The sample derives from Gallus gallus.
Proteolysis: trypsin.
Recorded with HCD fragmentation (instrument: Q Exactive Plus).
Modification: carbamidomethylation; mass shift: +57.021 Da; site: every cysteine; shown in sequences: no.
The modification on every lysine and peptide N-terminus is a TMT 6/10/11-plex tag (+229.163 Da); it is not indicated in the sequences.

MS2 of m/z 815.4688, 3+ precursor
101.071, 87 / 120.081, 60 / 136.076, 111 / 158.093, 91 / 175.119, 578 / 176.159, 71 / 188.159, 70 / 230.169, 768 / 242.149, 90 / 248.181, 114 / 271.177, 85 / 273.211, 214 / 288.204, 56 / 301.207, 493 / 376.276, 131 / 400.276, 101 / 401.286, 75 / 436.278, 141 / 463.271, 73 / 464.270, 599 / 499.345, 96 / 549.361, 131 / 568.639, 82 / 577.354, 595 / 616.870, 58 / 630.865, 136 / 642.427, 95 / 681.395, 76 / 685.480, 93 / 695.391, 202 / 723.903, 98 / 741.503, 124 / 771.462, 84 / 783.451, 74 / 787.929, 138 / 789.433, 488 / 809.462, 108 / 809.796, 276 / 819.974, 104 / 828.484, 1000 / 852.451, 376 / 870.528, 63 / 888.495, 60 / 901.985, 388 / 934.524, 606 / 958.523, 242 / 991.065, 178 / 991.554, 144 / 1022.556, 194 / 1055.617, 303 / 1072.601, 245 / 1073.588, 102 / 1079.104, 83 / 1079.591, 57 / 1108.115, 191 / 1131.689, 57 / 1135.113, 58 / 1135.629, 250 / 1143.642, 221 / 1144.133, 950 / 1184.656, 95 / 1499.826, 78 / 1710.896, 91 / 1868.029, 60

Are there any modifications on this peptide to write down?
Modifications to report: none.

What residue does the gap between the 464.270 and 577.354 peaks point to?
The observed gap, 113.084, agrees with the residue mass of leucine or isoleucine (L/I), 113.084.

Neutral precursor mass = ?
The value is 2443.385 Da, the product of (m/z − 1.00728) and 3.

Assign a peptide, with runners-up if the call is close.
AYLPDNKEGQEVLQLLR
ID confidence: secure
Runners-up: n/a

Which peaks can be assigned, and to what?
828.484 = y12++, 230.169 = tag ion, 934.524 = y14++, 464.270 = b2+, 577.354 = b3+, 175.119 = y1+, 301.207 = b1+, 789.433 = b5+, 901.985 = b12++, 852.451 = b11++, 1055.617 = y9+, 809.796 = precursor-NH3+++, 1072.601 = y16++, 958.523 = b13++, 273.211 = a1+, 695.391 = b8++, 1022.556 = b14++, 991.065 = y15++, 436.278 = a2+, 787.929 = b10++, 630.865 = b7++, 549.361 = a3+, 741.503 = y6+, 136.076 = Imm-Y, 809.462 = precursor-H2O+++, 819.974 = y12-NH3++, 723.903 = b9++, 642.427 = y5+, 1184.656 = y10+, 158.093 = y1-NH3+, 242.149 = internal-LQ, 101.071 = Imm-Q, 271.177 = y2-NH3+, 771.462 = y11++, 1079.104 = b15++, 401.286 = y3+, 1868.029 = y14+, 288.204 = y2+